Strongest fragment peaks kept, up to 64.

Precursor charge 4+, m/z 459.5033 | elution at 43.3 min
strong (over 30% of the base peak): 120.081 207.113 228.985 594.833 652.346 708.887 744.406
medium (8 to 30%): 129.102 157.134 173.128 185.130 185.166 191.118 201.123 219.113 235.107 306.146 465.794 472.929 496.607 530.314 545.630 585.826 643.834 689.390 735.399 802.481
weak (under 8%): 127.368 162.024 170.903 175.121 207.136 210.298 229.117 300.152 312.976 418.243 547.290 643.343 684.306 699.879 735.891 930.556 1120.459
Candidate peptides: {"LSFALDEEKIK(me)EGVSR": 0.85}
Molecular formula: C81H135N21O27; Explained intensity: 88%; Bonds covered: 12 of 15; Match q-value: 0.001; Observed mass: 1833.984 Da; Residues the ladder does not order: L1-S2, G13-S15
Fragment assignments: 175.121 -> y1 +R, 418.243 -> y4 +GVS, 547.290 -> y5 +E, 689.390 -> y6 +K(me), 802.481 -> y7 +I, 930.556 -> y8 +K, 465.794 -> y8^2, 530.314 -> y9^2 +E, 594.833 -> y10^2 +E, 652.346 -> y11^2 +D, 708.887 -> y12^2 +L, 472.929 -> y12^3, 744.406 -> y13^2 +A, 496.607 -> y13^3, 545.630 -> y14^3 +F, 201.123 -> b2 +LS, 585.826 -> y10-H2O^2, 643.343 -> y11-H2O^2, 643.834 -> y11-NH3^2, 699.879 -> y12-H2O^2, 735.399 -> y13-H2O^2, 735.891 -> y13-NH3^2, 173.128 -> a2, 157.134 -> internal AL-CO, 185.130 -> internal AL, 191.118 -> internal FA-CO, 207.113 -> internal SF-CO, 219.113 -> internal FA, 229.117 -> internal LD, 235.107 -> internal SF, 306.146 -> internal SFA, 120.081 -> imm F

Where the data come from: Experimental condition: organism: Metallosphaera javensis and Candidatus Micrarchaeota ARM-1; material: whole cells; treatment: co-culture with symbiont ARM-1. Digest: trypsin. Instrument = Orbitrap Exploris 480; fragmentation = HCD.